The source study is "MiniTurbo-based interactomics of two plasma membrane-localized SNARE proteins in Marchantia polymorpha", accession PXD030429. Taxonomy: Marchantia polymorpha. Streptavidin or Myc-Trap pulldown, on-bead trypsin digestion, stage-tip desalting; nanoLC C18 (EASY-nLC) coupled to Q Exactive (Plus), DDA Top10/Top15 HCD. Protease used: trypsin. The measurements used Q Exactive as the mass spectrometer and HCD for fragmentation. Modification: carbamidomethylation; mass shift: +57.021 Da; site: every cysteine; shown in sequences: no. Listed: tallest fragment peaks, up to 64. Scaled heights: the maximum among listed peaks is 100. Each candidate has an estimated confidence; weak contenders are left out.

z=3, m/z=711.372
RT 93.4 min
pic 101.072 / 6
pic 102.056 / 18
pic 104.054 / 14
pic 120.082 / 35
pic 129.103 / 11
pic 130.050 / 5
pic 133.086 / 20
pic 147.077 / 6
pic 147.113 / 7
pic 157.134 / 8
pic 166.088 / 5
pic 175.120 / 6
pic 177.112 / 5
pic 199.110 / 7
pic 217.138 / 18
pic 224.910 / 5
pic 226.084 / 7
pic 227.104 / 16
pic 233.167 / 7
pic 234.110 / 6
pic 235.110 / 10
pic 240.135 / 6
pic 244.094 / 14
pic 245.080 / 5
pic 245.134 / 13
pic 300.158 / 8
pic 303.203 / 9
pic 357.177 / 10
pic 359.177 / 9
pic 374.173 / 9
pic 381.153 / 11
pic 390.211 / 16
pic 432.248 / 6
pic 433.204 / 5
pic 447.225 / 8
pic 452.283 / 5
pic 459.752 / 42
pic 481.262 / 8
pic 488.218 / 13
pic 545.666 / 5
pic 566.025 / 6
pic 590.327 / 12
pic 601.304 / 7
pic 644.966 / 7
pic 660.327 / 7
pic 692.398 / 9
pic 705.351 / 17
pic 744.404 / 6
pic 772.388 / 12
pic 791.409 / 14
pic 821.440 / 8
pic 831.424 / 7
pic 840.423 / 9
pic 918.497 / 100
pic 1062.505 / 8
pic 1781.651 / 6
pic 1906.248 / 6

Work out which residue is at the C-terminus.
Lysine, K.

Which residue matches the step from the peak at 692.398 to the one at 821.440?
The distance between the peaks is 129.042, which fits the residue mass of glutamate (E), 129.043.

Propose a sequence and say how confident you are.
MLNEIGTVENIPEFIEGVK [very high, 99%]

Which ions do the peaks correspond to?
| m/z | ion |
|---|---|
| 147.113 | y1 |
| 303.203 | y3 |
| 432.248 | y4 |
| 692.398 | y6 |
| 821.440 | y7 |
| 918.497 | y8 |
| 459.752 | y8^2 |
| 245.134 | b2 |
| 359.177 | b3 |
| 488.218 | b4 |
| 601.304 | b5 |
| 129.103 | y1-18 |
| 840.423 | b8-18 |
| 217.138 | a2 |
| 199.110 | internal PE-28 |
| 226.084 | internal NE-18 |
| 227.104 | internal PE |
| 244.094 | internal NE |
| 300.158 | internal EIG |
| 357.177 | internal LNE |
| 374.173 | internal PEF |
| 447.225 | internal FIEG |
| 102.056 | Imm-E |
| 104.054 | Imm-M |
| 120.082 | Imm-F |

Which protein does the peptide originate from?
Citrate synthase (AXG93_1433s1090, A0A176WA80), residues 346 to 364 (shared; other genes: 1).

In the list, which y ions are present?
y1, y3, y4, y6, y7 and y8.